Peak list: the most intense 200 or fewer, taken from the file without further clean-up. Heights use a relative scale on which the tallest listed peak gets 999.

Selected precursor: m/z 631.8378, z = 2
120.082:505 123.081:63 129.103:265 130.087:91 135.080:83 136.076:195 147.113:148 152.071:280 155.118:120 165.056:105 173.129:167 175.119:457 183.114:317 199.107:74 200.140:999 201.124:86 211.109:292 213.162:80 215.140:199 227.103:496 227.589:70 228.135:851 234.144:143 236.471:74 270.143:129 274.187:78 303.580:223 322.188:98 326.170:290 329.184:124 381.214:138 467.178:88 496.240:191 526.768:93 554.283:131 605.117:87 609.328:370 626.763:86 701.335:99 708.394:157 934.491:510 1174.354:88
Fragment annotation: 147.113 = y1 +K; 234.144 = y2 +S; 381.214 = y3 +F; 496.240 = y4 +D; 609.328 = y5 +L; 708.394 = y6 +V; 934.491 = y8 +PE; 228.135 = b2 +NL; 329.184 = b3 +T; 129.103 = y1-H2O; 130.087 = y1-NH3; 211.109 = b2-NH3; 200.140 = a2; 199.107 = int TP; 215.140 = int LT; 227.103 = int PE; 326.170 = int PEV; 554.283 = int PEVLD; 120.082 = imm F
Possible sequences:
1. NLTPEVLDFSK, probability 99%
PTMs: none; Formula: C57H91N13O19; From protein: Uncharacterized protein (PF0609, Q8U363); Species: Pyrococcus furiosus; Observed mass: 1261.661 Da

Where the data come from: The sample analysed here came from Pyrococcus furiosus. Sample details: material: His-tag affinity eluate from cell lysate; genotype: His-tagged rpoD (RNA polymerase subunit D); treatment: pulldown bait: His-tagged RNA polymerase; time: 12 hours growth; medium: half-strength SME with yeast extract, peptone, pyruvate; setting: 95 °C, anaerobic. The digestion used trypsin. MS instrument: Q Exactive HF.